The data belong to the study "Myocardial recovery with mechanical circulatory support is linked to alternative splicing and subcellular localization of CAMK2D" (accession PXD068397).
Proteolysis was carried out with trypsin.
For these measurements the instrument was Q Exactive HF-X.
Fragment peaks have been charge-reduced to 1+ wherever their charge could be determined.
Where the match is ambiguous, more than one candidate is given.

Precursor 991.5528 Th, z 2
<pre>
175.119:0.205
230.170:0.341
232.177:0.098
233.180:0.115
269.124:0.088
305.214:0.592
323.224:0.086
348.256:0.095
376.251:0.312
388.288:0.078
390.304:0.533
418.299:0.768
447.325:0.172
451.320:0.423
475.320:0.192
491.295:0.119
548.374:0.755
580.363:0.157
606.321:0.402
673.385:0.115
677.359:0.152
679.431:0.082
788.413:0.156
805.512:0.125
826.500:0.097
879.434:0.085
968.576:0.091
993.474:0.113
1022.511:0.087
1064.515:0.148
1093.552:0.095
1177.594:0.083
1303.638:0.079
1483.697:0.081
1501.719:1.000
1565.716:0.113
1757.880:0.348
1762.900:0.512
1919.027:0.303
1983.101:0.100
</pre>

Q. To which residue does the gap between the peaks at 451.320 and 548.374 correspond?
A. With a residue mass of 97.053, proline (P) matches the gap of 97.054.

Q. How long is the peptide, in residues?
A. 12 amino acid residues.

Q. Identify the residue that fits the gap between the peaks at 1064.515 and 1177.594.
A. The peaks are 113.079 apart, matching leucine or isoleucine (L/I) with residue mass 113.084.

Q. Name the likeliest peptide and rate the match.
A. (tmtpro)-WDAW(ox)NALGSLPK(tmtpro)
Reliability: 0.90
Alternative assignments: none found

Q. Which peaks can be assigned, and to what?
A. 451.320 y1; 548.374 y2; 805.512 y5; 491.295 b1; 606.321 b2; 677.359 b3; 879.434 b4; 993.474 b5; 1064.515 b6; 1177.594 b7; 1303.638 b9-H2O; 305.214 intact tag

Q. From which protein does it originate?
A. Enoyl-CoA delta isomerase 2 (ECI2, O75521), residues 93 to 104.

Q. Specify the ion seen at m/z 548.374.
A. m/z 548.374: y2, the last 2 residues (PK), charge 1+.

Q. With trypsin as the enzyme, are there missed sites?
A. There are none.